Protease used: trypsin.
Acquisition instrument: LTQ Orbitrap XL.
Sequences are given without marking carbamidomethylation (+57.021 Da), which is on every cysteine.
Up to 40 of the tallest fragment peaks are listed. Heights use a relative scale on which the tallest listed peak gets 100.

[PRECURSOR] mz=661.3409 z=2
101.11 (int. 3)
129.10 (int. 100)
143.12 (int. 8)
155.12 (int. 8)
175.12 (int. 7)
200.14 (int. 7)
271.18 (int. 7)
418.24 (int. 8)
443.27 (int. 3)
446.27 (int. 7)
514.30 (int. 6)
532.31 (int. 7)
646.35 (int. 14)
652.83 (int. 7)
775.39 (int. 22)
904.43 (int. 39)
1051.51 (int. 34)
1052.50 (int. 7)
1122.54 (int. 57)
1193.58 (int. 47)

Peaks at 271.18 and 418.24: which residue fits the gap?
With a residue mass of 147.07, phenylalanine (F) matches the gap of 147.06.

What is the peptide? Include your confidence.
KAAFEEAELSAR
Match confidence: near certain

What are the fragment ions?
[(101.11, "a1"), (175.12, "y1"), (200.14, "b2"), (271.18, "b3"), (418.24, "b4"), (446.27, "y4"), (646.35, "y6"), (652.83, "prec-NH3++"), (775.39, "y7"), (904.43, "y8"), (1051.51, "y9"), (1122.54, "y10"), (1193.58, "y11")]